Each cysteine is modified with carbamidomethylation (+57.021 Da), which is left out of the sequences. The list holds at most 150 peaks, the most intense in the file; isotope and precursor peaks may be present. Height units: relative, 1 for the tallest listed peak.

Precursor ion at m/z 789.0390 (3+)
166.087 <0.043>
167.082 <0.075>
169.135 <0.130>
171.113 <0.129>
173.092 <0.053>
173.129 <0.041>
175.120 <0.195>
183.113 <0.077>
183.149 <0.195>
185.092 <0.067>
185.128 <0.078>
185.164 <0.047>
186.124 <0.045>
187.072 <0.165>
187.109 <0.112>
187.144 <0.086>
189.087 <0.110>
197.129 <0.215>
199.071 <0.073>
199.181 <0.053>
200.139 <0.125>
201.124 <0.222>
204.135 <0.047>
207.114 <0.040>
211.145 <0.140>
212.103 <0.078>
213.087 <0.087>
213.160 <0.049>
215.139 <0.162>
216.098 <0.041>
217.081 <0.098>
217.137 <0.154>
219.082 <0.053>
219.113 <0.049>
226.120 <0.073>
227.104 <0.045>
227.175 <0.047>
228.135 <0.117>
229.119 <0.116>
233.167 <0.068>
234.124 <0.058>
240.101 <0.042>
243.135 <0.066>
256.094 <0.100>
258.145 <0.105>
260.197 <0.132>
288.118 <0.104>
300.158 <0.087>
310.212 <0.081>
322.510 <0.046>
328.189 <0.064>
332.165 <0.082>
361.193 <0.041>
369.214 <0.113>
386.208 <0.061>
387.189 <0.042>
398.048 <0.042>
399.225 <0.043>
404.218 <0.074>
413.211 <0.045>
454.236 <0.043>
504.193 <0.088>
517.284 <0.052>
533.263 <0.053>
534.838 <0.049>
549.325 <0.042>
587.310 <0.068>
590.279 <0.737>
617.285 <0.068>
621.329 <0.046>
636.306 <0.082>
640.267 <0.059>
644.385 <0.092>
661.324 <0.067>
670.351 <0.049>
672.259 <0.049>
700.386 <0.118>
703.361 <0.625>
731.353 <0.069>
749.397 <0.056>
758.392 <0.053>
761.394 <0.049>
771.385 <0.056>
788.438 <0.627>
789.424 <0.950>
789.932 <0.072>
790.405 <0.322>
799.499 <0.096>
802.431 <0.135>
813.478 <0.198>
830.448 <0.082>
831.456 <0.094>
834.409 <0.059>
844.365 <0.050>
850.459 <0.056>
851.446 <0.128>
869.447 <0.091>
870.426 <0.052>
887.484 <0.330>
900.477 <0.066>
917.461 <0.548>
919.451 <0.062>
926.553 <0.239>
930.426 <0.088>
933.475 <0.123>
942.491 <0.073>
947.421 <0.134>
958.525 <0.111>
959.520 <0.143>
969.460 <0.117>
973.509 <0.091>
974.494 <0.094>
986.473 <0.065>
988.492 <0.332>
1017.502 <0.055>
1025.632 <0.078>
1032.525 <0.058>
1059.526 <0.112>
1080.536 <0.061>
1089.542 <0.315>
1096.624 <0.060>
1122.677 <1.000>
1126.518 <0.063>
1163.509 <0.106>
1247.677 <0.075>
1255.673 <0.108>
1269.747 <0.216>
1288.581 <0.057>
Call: DTGETWSAVTDLTADVIGEQEK (very strong)
Mods: none | Precursor mass error: -0.7 ppm | Explained intensity: 25% | Bond coverage: 11 of 21 | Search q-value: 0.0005 | Taxon: Danio rerio | Residues whose order the peaks leave open: D1-T2, G3-T5, W6-V9, T10-L12, Q20-K22
Matched peaks:
  189.087 a2
  199.071 b2-H2O
  217.081 b2
  256.094 b3-H2O
  258.145 y2-H2O
  288.118 internal TGE
  300.158 internal IGE
  328.189 internal DVI
  386.208 y3-H2O
  387.189 y3-NH3
  399.225 internal ADVI
  404.218 y3
  504.193 b5
  533.263 y4
  590.279 y5
  672.259 b6-H2O
  703.361 y6
  802.431 y7
  917.461 y8
  947.421 b9
  988.492 y9
  1089.542 y10

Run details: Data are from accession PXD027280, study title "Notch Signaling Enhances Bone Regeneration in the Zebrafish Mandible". The sample is from Danio rerio. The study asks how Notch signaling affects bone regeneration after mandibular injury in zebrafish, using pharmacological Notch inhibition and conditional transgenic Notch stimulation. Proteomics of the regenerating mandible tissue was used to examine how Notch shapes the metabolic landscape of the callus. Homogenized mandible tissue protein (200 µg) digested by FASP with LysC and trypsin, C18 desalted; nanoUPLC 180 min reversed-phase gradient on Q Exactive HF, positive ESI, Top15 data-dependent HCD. The sample: material: regenerating mandible tissue. The enzyme used for digestion was trypsin. The instrument in this experiment was Q Exactive HF. These are deconvoluted peaks, so an ion of higher charge, the precursor included, can appear at its 1+ m/z.